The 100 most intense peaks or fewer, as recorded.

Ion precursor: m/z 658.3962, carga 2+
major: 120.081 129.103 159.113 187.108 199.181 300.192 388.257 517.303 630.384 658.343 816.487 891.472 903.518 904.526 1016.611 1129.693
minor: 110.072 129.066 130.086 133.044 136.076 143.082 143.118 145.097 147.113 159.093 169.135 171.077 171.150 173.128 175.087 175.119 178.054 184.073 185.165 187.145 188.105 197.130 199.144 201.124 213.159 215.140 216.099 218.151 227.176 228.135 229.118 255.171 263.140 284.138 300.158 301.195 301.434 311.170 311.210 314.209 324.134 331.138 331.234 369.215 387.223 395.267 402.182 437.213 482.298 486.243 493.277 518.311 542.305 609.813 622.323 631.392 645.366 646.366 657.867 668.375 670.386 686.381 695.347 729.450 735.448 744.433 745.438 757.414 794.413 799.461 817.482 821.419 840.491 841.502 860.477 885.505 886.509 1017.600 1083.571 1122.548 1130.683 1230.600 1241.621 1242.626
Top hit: SVLLSSVLEGLAK (99%)
Mods: none
Calculated mass: 1314.7759 Da
Bonds covered: 11 of 12
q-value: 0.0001
Taxon: Danio rerio
Precursor neutral mass: 1314.778 Da
Interpreted peaks: y1-H2O 129.103, y1-NH3 130.086, y1 147.113, a2 159.113, int VL-CO 185.165, b2 187.108, int LL-CO 199.181, y2-NH3 201.124, int VL 213.159, y2 218.151, int LL 227.176, int LEG 300.158, b3 300.192, b3 M+1 301.195, y3-NH3 314.209, y3 331.234, int LSSV 387.223, y4 388.257, b4-H2O 395.267, b5-H2O 482.298, y5 517.303, y5 M+1 518.311, y6 630.384, y6 M+1 631.392, y7 729.450, y8-NH3 799.461, y8 816.487, y9-H2O 885.505, y9 903.518, y9 M+1 904.526, y10 1016.611, y11 1129.693

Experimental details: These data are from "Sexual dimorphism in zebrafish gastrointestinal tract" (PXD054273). The sample was taken from Danio rerio. Recorded for this sample: material: gastrointestinal tract. Digestion was done with trypsin. The spectra come from Q Exactive HF, and fragmentation was by HCD.